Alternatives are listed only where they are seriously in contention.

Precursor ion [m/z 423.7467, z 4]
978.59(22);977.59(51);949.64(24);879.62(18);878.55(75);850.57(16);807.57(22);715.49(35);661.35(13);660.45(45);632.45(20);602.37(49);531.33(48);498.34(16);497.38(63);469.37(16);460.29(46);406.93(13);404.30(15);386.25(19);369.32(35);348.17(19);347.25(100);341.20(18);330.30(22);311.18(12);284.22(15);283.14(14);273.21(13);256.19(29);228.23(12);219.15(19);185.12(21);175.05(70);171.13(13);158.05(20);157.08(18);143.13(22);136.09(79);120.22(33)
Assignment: RVIQYFAVIAAIGDR (prob. 0.99)
Mods: none
Formula: C78H126N22O20
Monoisotopic mass: 1690.9519 Da
Precursor mass error: +3.4 ppm
Explained intensity: 81%
Bond coverage: 12 of 14
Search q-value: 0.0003
From protein: Myosin-7 (MYH7, P12883)
Species: Homo sapiens
Measured neutral mass: 1690.958 Da
Explained peaks:
y1 175.05
y3 347.25
y4 460.29
y5 531.33
y6 602.37
y7 715.49
b2 256.19
b3 369.32
b3++ 185.12
b4 497.38
b5 660.45
b6 807.57
b6++ 404.30
b7 878.55
b8 977.59
y1-H2O 157.08
y1-NH3 158.05
y2-NH3 273.21
a2 228.23
a4 469.37
a5 632.45
imm. F 120.22
imm. Y 136.09
b4 iso1 498.34
b5 iso1 661.35
b7 iso1 879.62
b8 iso1 978.59

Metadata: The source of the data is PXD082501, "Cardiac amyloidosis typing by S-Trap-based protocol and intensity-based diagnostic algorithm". Sample organism: Homo sapiens. Recorded for this sample: material: endomyocardial biopsy, amyloid-rich microdissected area; clinical group: cardiac amyloidosis; extract: S-Trap tryptic digest. Protease: trypsin. Instrument: Orbitrap Fusion (fragmentation by HCD). Expect fragment mass errors of up to 0.5 m/z.